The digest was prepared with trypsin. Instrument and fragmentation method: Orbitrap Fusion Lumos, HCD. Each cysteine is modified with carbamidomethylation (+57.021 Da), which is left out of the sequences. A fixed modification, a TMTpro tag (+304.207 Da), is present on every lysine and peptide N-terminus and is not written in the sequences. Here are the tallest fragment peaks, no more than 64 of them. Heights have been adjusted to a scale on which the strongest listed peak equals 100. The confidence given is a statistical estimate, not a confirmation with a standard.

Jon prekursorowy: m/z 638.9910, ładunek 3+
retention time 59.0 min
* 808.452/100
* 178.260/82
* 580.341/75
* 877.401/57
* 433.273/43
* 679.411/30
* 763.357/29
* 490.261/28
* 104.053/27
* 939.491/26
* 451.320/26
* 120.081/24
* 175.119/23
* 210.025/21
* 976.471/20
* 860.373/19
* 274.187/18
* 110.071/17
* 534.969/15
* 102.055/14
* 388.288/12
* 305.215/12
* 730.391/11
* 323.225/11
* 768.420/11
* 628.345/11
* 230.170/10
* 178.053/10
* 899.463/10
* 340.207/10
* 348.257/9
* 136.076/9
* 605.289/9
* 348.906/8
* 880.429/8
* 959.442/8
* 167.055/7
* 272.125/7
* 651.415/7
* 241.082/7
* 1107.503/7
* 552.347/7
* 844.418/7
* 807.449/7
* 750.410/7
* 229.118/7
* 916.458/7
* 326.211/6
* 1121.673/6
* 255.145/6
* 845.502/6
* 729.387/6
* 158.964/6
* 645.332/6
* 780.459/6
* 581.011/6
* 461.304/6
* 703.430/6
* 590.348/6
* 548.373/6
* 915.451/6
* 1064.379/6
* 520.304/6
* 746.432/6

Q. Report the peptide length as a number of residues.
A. A total of 14 residues.

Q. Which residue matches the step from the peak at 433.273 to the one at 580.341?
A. Observed difference: 147.068. Matching residue: phenylalanine (F). Residue mass: 147.068.

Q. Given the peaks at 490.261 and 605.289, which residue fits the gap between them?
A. Here the gap is 115.028, a match for aspartate (D) with its residue mass of 115.027.

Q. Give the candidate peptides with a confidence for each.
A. QFVEMVNGTDSEVR (confidence 99%)

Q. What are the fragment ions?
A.
imm(E): 102.055
imm(M): 104.053
imm(F): 120.081
y1: 175.119
int VE: 229.118
y2: 274.187
intact tag: 305.215
b1: 433.273
y4: 490.261
a2: 552.347
b2: 580.341
y5: 605.289
a3: 651.415
b3: 679.411
y7: 763.357
a4: 780.459
b4: 808.452
y8-NH3: 860.373
y8: 877.401
b5: 939.491
y9-NH3: 959.442
y9: 976.471
y10: 1107.503
Probable co-eluting peptide: QSFTMVADTPENLR (3+), giving b2 520.304, y5 628.345, y6 729.387, b4 768.420, y7 844.418, b5 899.463, y8 915.451